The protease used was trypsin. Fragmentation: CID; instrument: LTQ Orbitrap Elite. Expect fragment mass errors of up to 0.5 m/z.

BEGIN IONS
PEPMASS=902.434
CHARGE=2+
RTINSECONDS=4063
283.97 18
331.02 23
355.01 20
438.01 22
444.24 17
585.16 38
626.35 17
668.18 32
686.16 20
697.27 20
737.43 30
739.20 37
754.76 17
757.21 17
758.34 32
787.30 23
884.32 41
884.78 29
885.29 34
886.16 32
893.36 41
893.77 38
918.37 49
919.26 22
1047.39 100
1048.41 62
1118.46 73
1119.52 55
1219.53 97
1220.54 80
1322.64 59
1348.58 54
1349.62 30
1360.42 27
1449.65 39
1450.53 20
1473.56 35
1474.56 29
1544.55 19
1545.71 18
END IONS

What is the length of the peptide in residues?
It contains 16 residues.

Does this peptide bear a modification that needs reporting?
Yep: carbamidomethylation on C10.

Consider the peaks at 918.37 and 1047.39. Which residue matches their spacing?
Here the gap is 129.02, a match for glutamate (E) with its residue mass of 129.04.

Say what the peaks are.
mz,ion
331.02,y3 +AIK
444.24,y4 +I
758.34,y6 +WQ
918.37,y7 +C[+57.0215]
1047.39,y8 +E
1118.46,y9 +A
1219.53,y10 +T
1348.58,y11 +E
1449.65,y12 +T
283.97,b3 +PAD
355.01,b4 +A
585.16,b6 +TE
686.16,b7 +T
757.21,b8 +A
1360.42,b12
1473.56,b13 +I
1544.55,b14 +A
438.01,b5-H2O
668.18,b7-H2O
739.20,b8-H2O
893.36,p-H2O(2+)
919.26,y7 13C
1048.41,y8 13C
1119.52,y9 13C
1220.54,y10 13C
1349.62,y11 13C
1450.53,y12 13C
1474.56,b13 13C
1545.71,b14 13C

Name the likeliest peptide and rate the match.
PADATETAEC[+57.0215]WQIAIK
Confidence in the match: confident, 99%